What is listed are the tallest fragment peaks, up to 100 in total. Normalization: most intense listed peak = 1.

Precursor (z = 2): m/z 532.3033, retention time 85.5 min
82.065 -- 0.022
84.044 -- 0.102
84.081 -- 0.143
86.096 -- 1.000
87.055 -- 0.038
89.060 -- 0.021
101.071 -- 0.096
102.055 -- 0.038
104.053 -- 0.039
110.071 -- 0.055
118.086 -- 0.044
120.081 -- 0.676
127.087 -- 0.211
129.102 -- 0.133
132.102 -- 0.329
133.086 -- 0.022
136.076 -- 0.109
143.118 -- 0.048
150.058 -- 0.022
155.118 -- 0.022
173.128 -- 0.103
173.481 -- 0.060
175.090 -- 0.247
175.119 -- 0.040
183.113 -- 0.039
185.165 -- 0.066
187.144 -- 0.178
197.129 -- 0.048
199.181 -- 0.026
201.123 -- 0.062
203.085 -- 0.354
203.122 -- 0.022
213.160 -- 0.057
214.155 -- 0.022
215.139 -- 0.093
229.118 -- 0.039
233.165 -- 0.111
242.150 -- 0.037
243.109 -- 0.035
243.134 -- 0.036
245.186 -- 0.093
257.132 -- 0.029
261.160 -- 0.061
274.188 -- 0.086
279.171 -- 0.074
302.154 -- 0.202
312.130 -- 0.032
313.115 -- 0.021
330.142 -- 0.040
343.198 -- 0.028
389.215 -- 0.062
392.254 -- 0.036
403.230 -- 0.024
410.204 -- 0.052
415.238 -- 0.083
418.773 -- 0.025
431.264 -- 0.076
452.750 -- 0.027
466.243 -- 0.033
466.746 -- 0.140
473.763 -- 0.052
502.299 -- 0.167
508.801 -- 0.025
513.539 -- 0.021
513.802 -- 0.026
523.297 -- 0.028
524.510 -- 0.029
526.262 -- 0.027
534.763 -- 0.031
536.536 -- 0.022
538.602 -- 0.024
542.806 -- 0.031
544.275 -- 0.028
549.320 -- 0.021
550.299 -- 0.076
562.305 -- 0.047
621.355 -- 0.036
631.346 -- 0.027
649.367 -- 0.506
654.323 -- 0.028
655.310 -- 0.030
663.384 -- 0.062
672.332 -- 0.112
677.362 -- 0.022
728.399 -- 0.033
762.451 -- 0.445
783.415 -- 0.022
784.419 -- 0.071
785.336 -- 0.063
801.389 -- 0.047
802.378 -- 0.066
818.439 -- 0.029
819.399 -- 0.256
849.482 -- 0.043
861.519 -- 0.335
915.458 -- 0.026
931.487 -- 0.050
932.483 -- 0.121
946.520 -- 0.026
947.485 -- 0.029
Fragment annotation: 118.086 -> y1 +V; 274.188 -> y2 +R; 389.215 -> y3 +D; 502.299 -> y4 +L; 649.367 -> y5 +F; 762.451 -> y6 +L; 861.519 -> y7 +V; 431.264 -> y7^2; 203.085 -> b2 +AM; 302.154 -> b3 +V; 415.238 -> b4 +L; 562.305 -> b5 +F; 946.520 -> b8 +LDR; 473.763 -> b8^2; 175.090 -> a2; 523.297 -> precursor-18^2; 185.165 -> internal VL-28; 201.123 -> internal LD-28; 213.160 -> internal VL; 229.118 -> internal LD; 233.165 -> internal LF-28; 261.160 -> internal LF; 86.096 -> imm L/I; 104.053 -> imm M; 120.081 -> imm F
Candidate: AMVLFLDRV
Confidence in the match: very high
Modified residues: none
Molecular formula: C49H82N12O12S
Calculated monoisotopic mass: 1062.5896 Da
Bonds covered: 7 of 8
Protein match: Ryanodine receptor 2 (RYR2, Q92736)
Residues: 2467-2475
Order not fixed by the main ion series: A1-M2

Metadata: The sample was obtained from Homo sapiens. Experimental condition: run type: fraction series; strain: SK-N-MC expressing HLA-A*02:01; material: cells; health: Ewing sarcoma; treatment: interferon gamma; dose: 100 IU/mL; time: 24 h; extract: HLA class I peptides (bb7.2 immunoprecipitation); fraction: 5. The experiment did not involve protease digestion of the sample. Mass spectrometer: Orbitrap Fusion. Fragmentation method: HCD.